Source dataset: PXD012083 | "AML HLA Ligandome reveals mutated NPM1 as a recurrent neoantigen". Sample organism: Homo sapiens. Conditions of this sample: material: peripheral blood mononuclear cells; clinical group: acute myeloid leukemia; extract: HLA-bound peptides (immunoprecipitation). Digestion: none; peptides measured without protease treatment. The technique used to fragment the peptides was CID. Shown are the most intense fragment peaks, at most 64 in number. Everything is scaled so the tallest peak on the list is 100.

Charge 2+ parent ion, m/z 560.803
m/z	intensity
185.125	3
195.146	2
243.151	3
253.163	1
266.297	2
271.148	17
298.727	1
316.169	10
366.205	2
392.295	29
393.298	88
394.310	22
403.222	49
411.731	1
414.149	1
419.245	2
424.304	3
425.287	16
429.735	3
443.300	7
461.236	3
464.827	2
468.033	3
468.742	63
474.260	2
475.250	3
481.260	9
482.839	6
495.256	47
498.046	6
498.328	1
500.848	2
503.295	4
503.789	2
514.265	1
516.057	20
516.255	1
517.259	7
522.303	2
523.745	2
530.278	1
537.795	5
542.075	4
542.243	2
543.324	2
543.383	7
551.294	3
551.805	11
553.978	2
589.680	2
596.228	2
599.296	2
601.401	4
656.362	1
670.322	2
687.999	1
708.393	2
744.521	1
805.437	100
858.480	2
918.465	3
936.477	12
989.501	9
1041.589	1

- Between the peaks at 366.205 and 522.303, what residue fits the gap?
  The gap equals 156.098 and corresponds to arginine (R), which has a residue mass of 156.101.

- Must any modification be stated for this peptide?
  Negative.

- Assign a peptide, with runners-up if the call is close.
  1. ALMPWRYAL	confident

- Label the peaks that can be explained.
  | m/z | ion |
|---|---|
| 805.437 | y6 |
| 468.742 | y7^2+ |
| 403.222 | y6^2+ |
| 495.256 | b8^2+ |
| 936.477 | y7 |
| 551.805 | precursor-18^2+ |
| 316.169 | b3 |
| 989.501 | b8 |
| 918.465 | b7 |
| 522.303 | y4 |
| 366.205 | y3 |
| 599.296 | b5 |